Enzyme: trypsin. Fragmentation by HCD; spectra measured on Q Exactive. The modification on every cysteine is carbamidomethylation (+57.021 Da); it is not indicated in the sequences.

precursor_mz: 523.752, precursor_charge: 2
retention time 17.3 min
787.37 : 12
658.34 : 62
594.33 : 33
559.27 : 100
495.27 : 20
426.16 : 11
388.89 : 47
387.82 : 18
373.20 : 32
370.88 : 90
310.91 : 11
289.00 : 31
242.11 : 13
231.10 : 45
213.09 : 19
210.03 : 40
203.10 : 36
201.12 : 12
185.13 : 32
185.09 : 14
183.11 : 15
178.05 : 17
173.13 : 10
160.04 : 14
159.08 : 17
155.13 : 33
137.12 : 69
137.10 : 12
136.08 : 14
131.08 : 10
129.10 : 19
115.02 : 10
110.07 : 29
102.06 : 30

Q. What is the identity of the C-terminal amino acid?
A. Lysine, K.

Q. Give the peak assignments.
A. 155.13 (y(1) +K(+8)), 373.20 (y(3) +M(ox)A), 559.27 (y(5) +GE), 658.34 (y(6) +V), 787.37 (y(7) +E), 159.08 (b(2) +AS), 137.12 (y(1)-H2O), 495.27 (y(5)-CH4SO), 594.33 (y(6)-CH4SO), 242.11 (b(3)-H2O), 131.08 (a(2)), 102.06 (imm E)

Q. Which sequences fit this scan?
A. ASTEVGEM(ox)AK(+8)
Match confidence: 99%

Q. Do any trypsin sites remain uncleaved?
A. Count: 0.